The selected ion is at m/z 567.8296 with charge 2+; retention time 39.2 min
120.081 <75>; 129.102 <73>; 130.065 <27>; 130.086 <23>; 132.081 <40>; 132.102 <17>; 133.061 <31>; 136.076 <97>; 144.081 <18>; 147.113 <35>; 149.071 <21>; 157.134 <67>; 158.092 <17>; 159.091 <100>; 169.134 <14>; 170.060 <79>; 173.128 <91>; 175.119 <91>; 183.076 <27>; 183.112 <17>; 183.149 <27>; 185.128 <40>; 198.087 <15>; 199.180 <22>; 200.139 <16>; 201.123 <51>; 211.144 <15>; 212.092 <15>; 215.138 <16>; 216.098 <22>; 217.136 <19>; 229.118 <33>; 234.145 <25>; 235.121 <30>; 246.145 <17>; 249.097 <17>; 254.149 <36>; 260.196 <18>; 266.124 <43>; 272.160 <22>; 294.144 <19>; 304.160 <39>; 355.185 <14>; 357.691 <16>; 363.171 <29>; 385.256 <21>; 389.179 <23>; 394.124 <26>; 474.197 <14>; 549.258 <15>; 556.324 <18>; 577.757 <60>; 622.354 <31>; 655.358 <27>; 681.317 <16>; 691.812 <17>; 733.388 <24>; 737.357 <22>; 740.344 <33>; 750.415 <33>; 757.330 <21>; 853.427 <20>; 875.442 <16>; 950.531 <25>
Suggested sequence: LASIQSFQIK
ID confidence: 0.99
Not ruled out: nothing close
PTMs: none; Monoisotopic mass: 1133.6445 Da; Intensity explained: 25%; Source protein: Glycine N-acyltransferase (Glyat, Q91XE0); Species: Mus musculus; Measured neutral mass: 1133.645 Da
Fragment ions: 120.081 = immonium F | 129.102 = y1-H2O | 130.086 = y1-NH3 | 147.113 = y1 | 157.134 = a2 | 185.128 = b2 | 254.149 = b3-H2O | 260.196 = y2 | 272.160 = b3 | 622.354 = y5 | 733.388 = y6-NH3 | 750.415 = y6 | 950.531 = y8

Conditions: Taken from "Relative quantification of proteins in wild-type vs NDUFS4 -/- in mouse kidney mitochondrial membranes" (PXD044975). Organism(s): Mus musculus. Digestion of the proteins employed trypsin. The instrument in this experiment was Q Exactive HF; ions were fragmented by HCD.